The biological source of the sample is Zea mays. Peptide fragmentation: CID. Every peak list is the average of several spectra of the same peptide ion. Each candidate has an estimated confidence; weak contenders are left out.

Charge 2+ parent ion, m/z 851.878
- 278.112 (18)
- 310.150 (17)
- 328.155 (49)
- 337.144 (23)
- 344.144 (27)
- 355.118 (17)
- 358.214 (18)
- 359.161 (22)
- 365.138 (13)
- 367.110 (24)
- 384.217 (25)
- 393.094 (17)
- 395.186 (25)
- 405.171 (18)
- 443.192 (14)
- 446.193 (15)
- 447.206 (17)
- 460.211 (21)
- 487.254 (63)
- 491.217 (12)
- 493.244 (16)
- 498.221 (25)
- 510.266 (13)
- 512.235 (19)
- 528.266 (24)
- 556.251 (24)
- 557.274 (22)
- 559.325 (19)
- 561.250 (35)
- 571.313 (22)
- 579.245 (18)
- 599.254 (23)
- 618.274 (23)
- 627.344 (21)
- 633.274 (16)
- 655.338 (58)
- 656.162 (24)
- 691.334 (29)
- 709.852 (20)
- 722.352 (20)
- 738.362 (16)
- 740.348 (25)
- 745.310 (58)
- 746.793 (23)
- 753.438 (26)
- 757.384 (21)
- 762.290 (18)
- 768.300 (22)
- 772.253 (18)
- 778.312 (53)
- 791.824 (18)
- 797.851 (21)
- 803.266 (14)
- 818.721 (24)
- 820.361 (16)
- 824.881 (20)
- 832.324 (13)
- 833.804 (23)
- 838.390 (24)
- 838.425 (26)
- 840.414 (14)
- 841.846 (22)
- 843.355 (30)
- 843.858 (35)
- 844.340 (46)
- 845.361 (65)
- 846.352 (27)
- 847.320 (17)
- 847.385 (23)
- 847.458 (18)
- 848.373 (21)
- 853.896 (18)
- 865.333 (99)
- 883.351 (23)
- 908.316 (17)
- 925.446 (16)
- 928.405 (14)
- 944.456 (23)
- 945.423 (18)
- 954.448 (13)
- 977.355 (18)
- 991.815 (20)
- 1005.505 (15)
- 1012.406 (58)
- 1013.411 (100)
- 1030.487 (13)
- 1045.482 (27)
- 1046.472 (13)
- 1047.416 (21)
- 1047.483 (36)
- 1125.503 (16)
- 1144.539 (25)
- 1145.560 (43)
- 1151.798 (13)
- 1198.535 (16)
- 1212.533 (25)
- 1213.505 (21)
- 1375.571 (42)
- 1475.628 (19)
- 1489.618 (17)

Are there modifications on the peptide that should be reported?
Yes, it has carbamidomethylation on C9.

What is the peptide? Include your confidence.
NVNYSIFSC(cam)GNGNEK
P(correct): 99%
Other possibilities: none close

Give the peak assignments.
y4+ at 447.206, y5+ at 561.250, y6+ at 618.274, y7+ at 778.312, y8+ at 865.333, y9+ at 1012.406, y10+ at 1125.503, y11+ at 1212.533, y12+ at 1375.571, y13+ at 1489.618, y13++ at 745.310, b3+ at 328.155, b4+ at 491.217, b6+ at 691.334, b7+ at 838.390, b8+ at 925.446, y8-H2O+ at 847.320, b3-H2O+ at 310.150, p-NH3++ at 843.355, internal NYS at 365.138, p-NH3++ isotope at 843.858

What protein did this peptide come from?
DNA-directed RNA polymerase subunit alpha (rpoA, P09562), residues 181 to 195.